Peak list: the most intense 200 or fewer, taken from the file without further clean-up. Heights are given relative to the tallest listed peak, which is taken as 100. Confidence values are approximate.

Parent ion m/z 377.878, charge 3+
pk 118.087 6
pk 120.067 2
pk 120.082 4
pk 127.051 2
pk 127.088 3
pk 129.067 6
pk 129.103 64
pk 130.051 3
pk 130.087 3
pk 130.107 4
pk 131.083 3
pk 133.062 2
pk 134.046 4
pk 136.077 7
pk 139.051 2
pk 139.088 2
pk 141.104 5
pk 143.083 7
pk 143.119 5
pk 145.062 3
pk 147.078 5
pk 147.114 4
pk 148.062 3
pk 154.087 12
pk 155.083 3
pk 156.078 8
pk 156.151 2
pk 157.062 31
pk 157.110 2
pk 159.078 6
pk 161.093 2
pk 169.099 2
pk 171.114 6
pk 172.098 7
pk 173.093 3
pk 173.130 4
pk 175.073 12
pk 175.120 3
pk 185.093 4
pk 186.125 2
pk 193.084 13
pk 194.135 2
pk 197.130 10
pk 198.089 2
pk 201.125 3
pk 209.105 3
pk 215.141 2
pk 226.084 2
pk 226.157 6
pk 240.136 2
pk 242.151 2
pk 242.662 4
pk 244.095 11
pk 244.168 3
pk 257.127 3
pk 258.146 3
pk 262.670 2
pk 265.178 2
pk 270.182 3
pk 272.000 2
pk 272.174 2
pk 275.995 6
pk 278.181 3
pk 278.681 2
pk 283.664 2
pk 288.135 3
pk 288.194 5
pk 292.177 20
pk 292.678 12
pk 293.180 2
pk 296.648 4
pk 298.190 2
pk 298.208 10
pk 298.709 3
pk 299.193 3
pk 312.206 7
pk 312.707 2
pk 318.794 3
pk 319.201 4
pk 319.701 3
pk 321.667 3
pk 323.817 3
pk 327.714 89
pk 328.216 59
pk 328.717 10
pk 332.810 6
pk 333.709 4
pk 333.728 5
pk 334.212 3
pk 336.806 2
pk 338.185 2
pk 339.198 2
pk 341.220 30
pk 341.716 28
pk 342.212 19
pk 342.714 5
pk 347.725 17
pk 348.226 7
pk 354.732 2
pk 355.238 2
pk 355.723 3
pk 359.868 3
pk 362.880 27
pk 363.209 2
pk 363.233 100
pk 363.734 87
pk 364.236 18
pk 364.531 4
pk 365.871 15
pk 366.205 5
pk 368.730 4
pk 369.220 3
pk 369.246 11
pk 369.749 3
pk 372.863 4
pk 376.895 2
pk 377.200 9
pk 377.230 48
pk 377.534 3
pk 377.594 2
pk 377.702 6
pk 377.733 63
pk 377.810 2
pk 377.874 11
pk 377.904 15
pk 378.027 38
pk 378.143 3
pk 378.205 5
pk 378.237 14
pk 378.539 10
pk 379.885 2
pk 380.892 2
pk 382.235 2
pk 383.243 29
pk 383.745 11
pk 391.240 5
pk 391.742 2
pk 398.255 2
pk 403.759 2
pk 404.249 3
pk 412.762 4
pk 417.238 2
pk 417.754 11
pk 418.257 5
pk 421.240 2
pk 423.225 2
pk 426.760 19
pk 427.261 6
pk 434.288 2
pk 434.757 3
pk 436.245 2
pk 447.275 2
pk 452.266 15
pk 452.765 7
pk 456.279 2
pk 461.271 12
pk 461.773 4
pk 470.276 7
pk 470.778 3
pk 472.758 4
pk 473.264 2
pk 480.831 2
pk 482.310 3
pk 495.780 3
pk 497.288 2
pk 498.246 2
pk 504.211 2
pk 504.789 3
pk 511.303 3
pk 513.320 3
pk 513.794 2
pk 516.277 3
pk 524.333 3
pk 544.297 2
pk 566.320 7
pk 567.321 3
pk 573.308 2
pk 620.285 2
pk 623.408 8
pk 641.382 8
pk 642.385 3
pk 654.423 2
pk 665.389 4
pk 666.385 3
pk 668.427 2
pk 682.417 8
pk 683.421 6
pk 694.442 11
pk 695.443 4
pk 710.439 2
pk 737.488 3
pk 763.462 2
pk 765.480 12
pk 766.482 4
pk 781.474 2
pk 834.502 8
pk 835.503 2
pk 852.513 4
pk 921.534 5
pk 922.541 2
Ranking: {"PKRAAVAASSSS": 0.99}
PTMs: none | Elemental formula: C46H82N16O17 | Explained intensity: 15% | Bond coverage: 8 of 11 | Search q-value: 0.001 | Source protein: Large ribosomal subunit protein eL37 (RPL37, P61927) | Species: Homo sapiens
What each peak is: y(2) 193.08, b(2) 226.16, b(5) 524.33, b(5)++ 262.67, b(6) 623.41, b(6)++ 312.21, b(7) 694.44, b(7)++ 347.73, b(8) 765.48, b(8)++ 383.24, b(9) 852.51, b(9)++ 426.76, b(10)++ 470.28, b(11)++ 513.79, y(2)-H2O 175.07, b(9)-H2O 834.50, b(9)-H2O++ 417.75, b(10)-H2O 921.53, b(10)-H2O++ 461.27, b(11)-H2O++ 504.79, a(8) 737.49, b(6)++ M+1 312.71, b(7)++ M+1 348.23, b(8)++ M+1 383.75, b(9)-H2O++ M+1 418.26, b(9)++ M+1 427.26, b(10)-H2O++ M+1 461.77, b(10)++ M+1 470.78, b(7) M+1 695.44, b(8) M+1 766.48, b(9)-H2O M+1 835.50, b(10)-H2O M+1 922.54

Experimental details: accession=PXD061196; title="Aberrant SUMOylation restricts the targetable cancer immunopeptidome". The analysed material came from Homo sapiens. Sample conditions: strain: Karpas-1106P; material: cells (cell line); health: primary mediastinal large B-cell lymphoma; extract: HLA class-I bound peptides (W6/32 immunopurification). The peptides went into the measurement without being digested by a protease. MS/MS on Q Exactive, fragmentation by HCD.